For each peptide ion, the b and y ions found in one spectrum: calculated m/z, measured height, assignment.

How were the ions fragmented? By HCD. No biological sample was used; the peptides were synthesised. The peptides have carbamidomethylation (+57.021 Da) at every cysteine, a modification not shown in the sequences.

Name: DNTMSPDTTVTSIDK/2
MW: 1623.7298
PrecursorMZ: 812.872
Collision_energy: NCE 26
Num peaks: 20
147.113 2 y1
230.077 19 b2
262.140 6 y2
331.125 44 b3
375.224 3 y3
462.165 10 b4
462.256 6 y4
538.777 7 y10(2+)
549.197 18 b5
563.304 10 y5
582.293 6 y11(2+)
662.372 3 y6
698.337 4 y13(2+)
763.420 4 y7
864.467 5 y8
979.494 3 y9
1076.547 100 y10
1163.579 73 y11
1294.620 15 y12
1395.667 4 y13

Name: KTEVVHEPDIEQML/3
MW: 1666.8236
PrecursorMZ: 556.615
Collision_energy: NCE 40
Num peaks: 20
132.102 100 y1
230.150 7 b2
263.142 27 y2
347.698 10 b6(2+)
359.193 3 b3
412.219 19 b7(2+)
458.261 8 b4
460.745 4 b8(2+)
518.259 90 b9(2+)
557.329 18 b5
574.801 21 b10(2+)
633.328 2 y5
639.322 16 b11(2+)
655.326 4 y11(2+)
694.388 19 b6
703.352 2 b12(2+)
823.431 30 b7
1035.510 11 b9
1148.595 6 b10
1277.637 7 b11

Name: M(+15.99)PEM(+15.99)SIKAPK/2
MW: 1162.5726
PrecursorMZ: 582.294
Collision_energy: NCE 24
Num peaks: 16
147.113 19 y1
244.166 91 y2
245.095 21 b2
315.203 46 y3
374.138 11 b3
443.298 7 y4
460.250 34 y8(2+)
460.714 33 b8(2+)
508.776 26 y9(2+)
521.173 6 b4
643.414 8 y6
721.290 9 b6
790.449 20 y7
849.384 18 b7
919.492 9 y8
920.422 100 b8

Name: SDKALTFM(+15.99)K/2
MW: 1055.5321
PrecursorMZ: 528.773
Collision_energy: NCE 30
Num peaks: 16
147.113 69 y1
203.066 14 b2
294.148 28 y2
331.161 17 b3
402.198 44 b4
427.744 100 y7(2+)
441.217 19 y3
485.257 25 y8(2+)
515.282 25 b5
542.264 56 y4
616.330 8 b6
655.348 47 y5
726.385 97 y6
763.398 14 b7
854.480 14 y7
910.434 11 b8

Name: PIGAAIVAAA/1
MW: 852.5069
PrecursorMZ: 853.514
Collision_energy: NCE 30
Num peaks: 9
211.144 10 b2
268.166 17 b3
331.198 1 y4
339.203 36 b4
410.240 100 b5
523.324 70 b6
622.392 28 b7
693.429 18 b8
764.466 5 b9

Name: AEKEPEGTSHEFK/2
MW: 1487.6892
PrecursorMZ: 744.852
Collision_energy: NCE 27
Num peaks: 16
201.087 4 b2
294.181 10 y2
329.182 13 b3
458.225 56 b4
516.243 2 y9(2+)
598.265 4 b11(2+)
644.812 25 y11(2+)
647.315 4 y5
671.799 6 b12(2+)
684.320 4 b6
709.333 4 y12(2+)
805.384 6 y7
1031.479 100 y9
1160.522 21 y10
1195.523 8 b11
1288.617 2 y11

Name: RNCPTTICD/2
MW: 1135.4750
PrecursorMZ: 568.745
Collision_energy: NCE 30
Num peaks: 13
134.045 5 y1
271.151 1 b2
294.075 100 y2
315.145 2 b5(2+)
407.159 7 y3
422.211 6 b7(2+)
431.182 12 b3
502.226 2 b8(2+)
629.282 9 b5
706.308 3 y6
730.330 40 b6
843.414 80 b7
1003.445 2 b8

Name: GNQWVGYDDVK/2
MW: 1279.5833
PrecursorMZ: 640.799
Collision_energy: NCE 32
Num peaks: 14
147.113 13 y1
172.072 19 b2
246.181 29 y2
300.130 33 b3
361.208 11 y3
398.198 1 y7(2+)
476.235 14 y4
486.210 15 b4
585.278 4 b5
639.298 9 y5
696.320 100 y6
795.388 65 y7
981.468 33 y8
1109.526 2 y9

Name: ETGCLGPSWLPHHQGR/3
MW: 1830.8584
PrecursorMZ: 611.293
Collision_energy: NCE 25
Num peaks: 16
231.098 2 b2
360.199 1 y3
366.188 5 y6(2+)
422.730 3 y7(2+)
448.150 2 b4
497.258 1 y4
515.770 3 y8(2+)
559.286 2 y9(2+)
561.234 2 b5
607.812 36 y10(2+)
636.323 100 y11(2+)
692.865 36 y12(2+)
731.370 15 y6
772.881 5 y13(2+)
801.391 25 y14(2+)
844.454 2 y7

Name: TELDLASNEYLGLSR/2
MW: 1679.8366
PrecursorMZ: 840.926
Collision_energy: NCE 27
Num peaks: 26
175.119 6 y1
231.098 91 b2
262.151 28 y2
344.182 20 b3
375.235 7 y3
432.257 47 y4
459.209 62 b4
545.341 22 y5
555.283 3 y10(2+)
572.293 19 b5
611.825 3 y11(2+)
643.330 17 b6
708.404 25 y6
725.880 10 y13(2+)
730.362 4 b7
837.446 15 y7
844.405 1 b8
951.489 27 y8
973.447 5 b9
1038.521 100 y9
1109.559 89 y10
1136.511 2 b10
1222.643 24 y11
1249.595 2 b11
1337.670 30 y12
1450.754 13 y13

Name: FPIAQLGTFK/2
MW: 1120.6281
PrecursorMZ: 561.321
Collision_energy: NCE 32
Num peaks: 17
147.113 8 y1
245.128 27 b2
294.181 8 y2
358.213 5 b3
395.229 5 y3
429.250 5 b4
439.261 1 y8(2+)
452.250 15 y4
487.787 93 y9(2+)
557.308 2 b5
565.334 17 y5
670.392 1 b6
693.393 16 y6
764.430 100 y7
828.461 2 b8
877.514 63 y8
974.567 20 y9

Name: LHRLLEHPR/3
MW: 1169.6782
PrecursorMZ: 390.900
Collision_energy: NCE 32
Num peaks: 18
175.119 29 y1
204.129 6 b3(2+)
205.119 7 y3(2+)
251.150 8 b2
260.671 5 b4(2+)
272.172 54 y2
317.213 3 b5(2+)
381.735 3 b6(2+)
407.251 11 b3
409.231 24 y3
450.264 2 b7(2+)
460.775 27 y7(2+)
520.335 7 b4
529.304 100 y8(2+)
538.273 15 y4
651.357 7 y5
762.462 13 b6
764.441 11 y6

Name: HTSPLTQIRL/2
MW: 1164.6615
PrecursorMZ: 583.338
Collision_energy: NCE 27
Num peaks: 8
239.114 66 b2
326.146 10 b3
420.769 7 y7(2+)
517.791 15 b9(2+)
630.393 5 y5
840.530 54 y7
927.562 100 y8
1028.610 51 y9

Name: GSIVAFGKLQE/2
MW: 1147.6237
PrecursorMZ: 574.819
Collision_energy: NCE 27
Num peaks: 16
145.061 3 b2
148.060 26 y1
258.145 83 b3
276.119 12 y2
357.213 49 b4
361.198 5 y6(2+)
389.203 8 y3
428.250 23 b5
574.320 97 y5
575.319 23 b6
721.388 78 y6
760.435 3 b8
792.425 100 y7
873.519 9 b9
891.493 38 y8
1001.578 8 b10